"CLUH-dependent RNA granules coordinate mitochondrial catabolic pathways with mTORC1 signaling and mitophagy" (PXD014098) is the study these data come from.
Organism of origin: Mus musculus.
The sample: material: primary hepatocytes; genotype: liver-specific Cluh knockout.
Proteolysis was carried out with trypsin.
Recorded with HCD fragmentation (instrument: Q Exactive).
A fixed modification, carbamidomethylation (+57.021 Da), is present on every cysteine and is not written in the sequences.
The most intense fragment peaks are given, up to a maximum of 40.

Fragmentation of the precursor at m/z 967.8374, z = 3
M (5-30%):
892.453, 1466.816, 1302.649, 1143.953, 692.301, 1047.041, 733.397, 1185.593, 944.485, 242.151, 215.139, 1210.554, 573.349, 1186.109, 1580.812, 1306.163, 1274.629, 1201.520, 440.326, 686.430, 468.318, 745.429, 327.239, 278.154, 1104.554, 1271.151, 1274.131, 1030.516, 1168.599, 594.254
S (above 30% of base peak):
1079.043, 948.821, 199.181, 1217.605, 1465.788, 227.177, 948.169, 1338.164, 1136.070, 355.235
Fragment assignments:
573.349 → y6
686.430 → y7
1465.788 → y14
733.397 → y14++
1580.812 → y15
944.485 → y18++
1030.516 → y20++
1079.043 → y21++
1136.070 → y22++
1217.605 → y23++
1274.131 → y24++
1302.649 → y25++
1338.164 → y26++
892.453 → y26+++
227.177 → b2
355.235 → b4
468.318 → b5
745.429 → b7
1047.041 → y21-CH4SO++
1185.593 → y23-CH4SO++
1306.163 → y26-CH4SO++
199.181 → a2
327.239 → a4
440.326 → a5
215.139 → internal LT
242.151 → internal LAG
1274.629 → y24++ isotope
Possible sequences:
1) ILAGLYNPGDGHIDPYSLTM(+15.99)ALAAGARK (0.90)
Error: +1.7 ppm; Bond coverage: 12 of 27; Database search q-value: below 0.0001; Source protein: Dimethylglycine dehydrogenase, mitochondrial (Dmgdh, Q9DBT9); Species: Mus musculus; Observed mass: 2900.490 Da; Order not fixed by the main ion series: G9-D10, G11-I13, P15-A21, A23-K28